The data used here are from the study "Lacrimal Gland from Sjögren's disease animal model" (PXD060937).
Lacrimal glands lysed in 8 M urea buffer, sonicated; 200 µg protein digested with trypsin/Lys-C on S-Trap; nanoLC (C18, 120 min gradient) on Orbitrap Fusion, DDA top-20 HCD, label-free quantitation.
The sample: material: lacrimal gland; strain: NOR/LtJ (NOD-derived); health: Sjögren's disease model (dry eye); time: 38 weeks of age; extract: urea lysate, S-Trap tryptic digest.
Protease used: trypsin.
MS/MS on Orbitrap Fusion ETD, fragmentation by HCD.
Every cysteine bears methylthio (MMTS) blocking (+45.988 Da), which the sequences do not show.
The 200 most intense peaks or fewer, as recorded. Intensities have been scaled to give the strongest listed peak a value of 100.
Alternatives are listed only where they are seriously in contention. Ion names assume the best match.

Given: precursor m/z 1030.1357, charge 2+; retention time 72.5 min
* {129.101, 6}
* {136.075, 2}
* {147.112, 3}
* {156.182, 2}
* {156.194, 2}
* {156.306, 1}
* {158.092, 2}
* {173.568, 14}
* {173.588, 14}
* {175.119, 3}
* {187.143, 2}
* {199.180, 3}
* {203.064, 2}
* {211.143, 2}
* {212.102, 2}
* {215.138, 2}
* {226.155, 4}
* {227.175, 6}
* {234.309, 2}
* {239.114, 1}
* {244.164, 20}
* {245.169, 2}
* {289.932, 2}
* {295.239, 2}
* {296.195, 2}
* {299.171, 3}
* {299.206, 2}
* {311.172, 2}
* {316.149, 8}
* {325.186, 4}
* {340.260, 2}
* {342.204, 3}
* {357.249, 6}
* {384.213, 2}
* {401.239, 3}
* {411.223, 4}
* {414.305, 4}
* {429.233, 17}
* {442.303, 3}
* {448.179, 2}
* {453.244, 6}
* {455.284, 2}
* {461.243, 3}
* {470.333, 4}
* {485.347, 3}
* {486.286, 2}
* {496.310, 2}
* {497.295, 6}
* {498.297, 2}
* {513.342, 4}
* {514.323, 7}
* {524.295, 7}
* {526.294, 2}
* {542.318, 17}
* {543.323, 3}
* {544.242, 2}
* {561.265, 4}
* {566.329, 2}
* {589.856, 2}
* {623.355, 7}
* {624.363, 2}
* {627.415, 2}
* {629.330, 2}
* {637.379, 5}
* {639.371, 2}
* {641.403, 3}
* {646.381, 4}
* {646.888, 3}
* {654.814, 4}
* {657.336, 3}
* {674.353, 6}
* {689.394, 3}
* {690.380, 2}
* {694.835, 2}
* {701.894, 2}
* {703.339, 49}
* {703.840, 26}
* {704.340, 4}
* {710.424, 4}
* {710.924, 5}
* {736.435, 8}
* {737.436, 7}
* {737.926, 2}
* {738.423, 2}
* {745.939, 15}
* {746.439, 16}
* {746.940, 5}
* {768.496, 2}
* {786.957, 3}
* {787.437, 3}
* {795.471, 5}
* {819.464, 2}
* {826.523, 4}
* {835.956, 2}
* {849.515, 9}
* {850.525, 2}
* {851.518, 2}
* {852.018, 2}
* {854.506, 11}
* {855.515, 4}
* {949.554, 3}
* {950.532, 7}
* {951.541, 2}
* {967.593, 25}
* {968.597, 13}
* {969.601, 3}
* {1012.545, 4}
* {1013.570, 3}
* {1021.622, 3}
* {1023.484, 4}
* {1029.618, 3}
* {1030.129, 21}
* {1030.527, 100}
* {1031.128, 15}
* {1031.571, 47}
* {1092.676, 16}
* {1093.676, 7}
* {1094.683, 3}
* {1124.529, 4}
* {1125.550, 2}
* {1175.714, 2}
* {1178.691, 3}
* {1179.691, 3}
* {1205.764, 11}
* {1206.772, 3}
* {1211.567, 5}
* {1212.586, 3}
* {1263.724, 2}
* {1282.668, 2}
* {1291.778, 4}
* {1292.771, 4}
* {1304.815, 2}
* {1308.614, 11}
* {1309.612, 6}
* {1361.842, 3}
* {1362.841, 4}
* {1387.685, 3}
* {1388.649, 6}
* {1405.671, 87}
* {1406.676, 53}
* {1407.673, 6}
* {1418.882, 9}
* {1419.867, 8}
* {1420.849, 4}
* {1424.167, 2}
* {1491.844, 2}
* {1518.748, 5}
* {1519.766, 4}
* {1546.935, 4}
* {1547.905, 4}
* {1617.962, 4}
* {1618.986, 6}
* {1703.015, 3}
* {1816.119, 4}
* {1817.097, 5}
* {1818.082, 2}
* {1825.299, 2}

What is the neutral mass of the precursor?
2058.257 Da, which is the difference m/z − 1.00728 multiplied by 2.

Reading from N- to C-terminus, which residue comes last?
Residue: lysine (K).

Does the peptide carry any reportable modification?
No modifications to list.

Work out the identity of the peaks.
mz,ion
147.112,y1
244.164,y2
357.249,y3
470.333,y4
768.496,y7
1092.676,y10
1205.764,y11
1304.815,y12
1361.842,y13
1418.882,y14
1546.935,y15
1617.962,y16
442.303,b4
513.342,b5
641.403,b6
854.506,b9
967.593,b10
1178.691,b12
589.856,b12 2+
1291.778,b13
646.381,b13 2+
710.424,b14 2+
745.939,b15 2+
795.471,b16 2+
1703.015,b17
1816.119,b18
129.101,y1-H2O
226.155,y2-H2O
211.143,b2-NH3
496.310,b5-NH3
637.379,b13-H2O 2+
701.894,b14-NH3 2+
786.957,b16-NH3 2+
414.305,a4
485.347,a5
1021.622,parent-NH3 2+
1030.129,parent 2+
299.171,internal QAV
325.186,internal LPN
453.244,internal PNIQ
623.355,internal PNIQAV
245.169,y2 isotope
624.363,internal PNIQAV isotope
646.888,b13 2+ isotope
710.924,b14 2+ isotope
746.439,b15 2+ isotope
746.940,b15 2+ 2nd isotope
855.515,b9 isotope
968.597,b10 isotope
969.601,b10 2nd isotope
1093.676,y10 isotope
1094.683,y10 2nd isotope
1179.691,b12 isotope
1206.772,y11 isotope
1292.771,b13 isotope
1362.841,y13 isotope

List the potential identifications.
KVTIAQGGVLPNIQAVLLPK
How sure: 99%